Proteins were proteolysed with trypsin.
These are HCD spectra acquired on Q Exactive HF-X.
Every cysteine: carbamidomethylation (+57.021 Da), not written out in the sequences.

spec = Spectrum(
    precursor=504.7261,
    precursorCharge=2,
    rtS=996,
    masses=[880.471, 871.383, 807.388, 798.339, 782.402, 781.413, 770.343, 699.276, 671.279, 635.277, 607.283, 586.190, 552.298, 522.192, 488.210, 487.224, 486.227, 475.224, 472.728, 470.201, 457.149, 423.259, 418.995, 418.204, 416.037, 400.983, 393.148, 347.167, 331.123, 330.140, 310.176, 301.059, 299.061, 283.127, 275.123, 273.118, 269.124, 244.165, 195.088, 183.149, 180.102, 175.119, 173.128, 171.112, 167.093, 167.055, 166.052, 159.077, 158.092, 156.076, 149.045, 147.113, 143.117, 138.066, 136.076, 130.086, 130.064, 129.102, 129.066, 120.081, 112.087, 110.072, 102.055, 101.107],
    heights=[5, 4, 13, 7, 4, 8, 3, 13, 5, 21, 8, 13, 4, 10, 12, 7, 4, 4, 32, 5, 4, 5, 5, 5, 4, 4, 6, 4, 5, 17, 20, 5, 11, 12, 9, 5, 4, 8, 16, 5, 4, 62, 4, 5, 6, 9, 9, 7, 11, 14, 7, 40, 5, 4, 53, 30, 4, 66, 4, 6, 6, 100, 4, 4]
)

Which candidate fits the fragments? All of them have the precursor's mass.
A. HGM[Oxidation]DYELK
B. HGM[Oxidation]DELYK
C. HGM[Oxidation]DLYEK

B

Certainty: secure
Peak annotations: 101.107 -> Imm-K; 102.055 -> Imm-E; 110.072 -> Imm-H; 129.102 -> y1-H2O; 130.086 -> y1-NH3; 136.076 -> Imm-Y; 147.113 -> y1; 167.093 -> a2; 195.088 -> b2; 310.176 -> y2; 393.148 -> b4-CH4SO; 423.259 -> y3; 457.149 -> b4; 472.728 -> precursor-CH4SO++; 522.192 -> b5-CH4SO; 552.298 -> y4; 586.190 -> b5; 635.277 -> b6-CH4SO; 671.279 -> a6; 699.276 -> b6; 798.339 -> b7-CH4SO; 807.388 -> y7-CH4SO; 871.383 -> y7